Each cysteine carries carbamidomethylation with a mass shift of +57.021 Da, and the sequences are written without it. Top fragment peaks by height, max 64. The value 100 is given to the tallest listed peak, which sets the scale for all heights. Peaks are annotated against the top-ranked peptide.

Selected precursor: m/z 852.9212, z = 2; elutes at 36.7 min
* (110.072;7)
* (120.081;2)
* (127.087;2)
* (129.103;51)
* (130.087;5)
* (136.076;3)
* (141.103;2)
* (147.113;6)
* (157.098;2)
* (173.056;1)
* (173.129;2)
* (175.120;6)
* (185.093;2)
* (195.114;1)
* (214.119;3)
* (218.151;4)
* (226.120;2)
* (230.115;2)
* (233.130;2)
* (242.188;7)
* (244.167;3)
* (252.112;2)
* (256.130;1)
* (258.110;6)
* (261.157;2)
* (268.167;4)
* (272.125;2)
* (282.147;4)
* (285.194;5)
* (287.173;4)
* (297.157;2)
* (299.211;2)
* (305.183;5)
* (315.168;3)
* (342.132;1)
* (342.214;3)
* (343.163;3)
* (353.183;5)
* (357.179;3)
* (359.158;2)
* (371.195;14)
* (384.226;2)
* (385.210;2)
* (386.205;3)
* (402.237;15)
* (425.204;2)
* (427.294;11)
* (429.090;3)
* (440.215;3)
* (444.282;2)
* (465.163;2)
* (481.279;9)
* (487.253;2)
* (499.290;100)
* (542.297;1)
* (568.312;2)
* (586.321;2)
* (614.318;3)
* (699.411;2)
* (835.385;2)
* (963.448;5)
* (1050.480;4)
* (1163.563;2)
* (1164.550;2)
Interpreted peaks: y1 +K 147.11, y2 +A 218.15, y3 +S 305.18, y4 +P 402.24, y5 +P 499.29, y6 +D 614.32, y9 +SFD 963.45, y11 +TV 1163.56, b1 +(carb)-L 157.10, b2 +K 285.19, b3 +G 342.21, b5 +EA 542.30, y1-NH3 130.09, y3-H2O 287.17, y4-H2O 384.23, y4-NH3 385.21, y5-H2O 481.28, b2-NH3 268.17, a1 129.10, PS internal 185.09, PP internal 195.11, PSA internal 256.13, GEA internal 258.11, PPS internal 282.15, KGE-H2O internal 297.16, KGE internal 315.17, PPSA internal 353.18, GEAT internal 359.16, KGEA internal 386.21, SFDD internal 465.16, F immonium 120.08
Proposed peptides:
1. (carb)-LKGEATVSFDDPPSAK, very high, 99%
Monoisotopic mass: 1703.8366 Da
Bonds covered: 11 of 15
Protein: RNA-binding protein FUS (FUS, P35637)
Species: Homo sapiens
Order taken from the database: E4-A5, T6-V7, S8-D10

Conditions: Species: Homo sapiens. Experimental condition: clinical group: histologically normal; time: adult; material: CD4+ T cells; extract: basic reversed-phase peptide fractionation; method: basic reversed-phase fractionation, LTQ Orbitrap Velos; fraction: 17. The digest was prepared with trypsin. Which fragmentation method? HCD.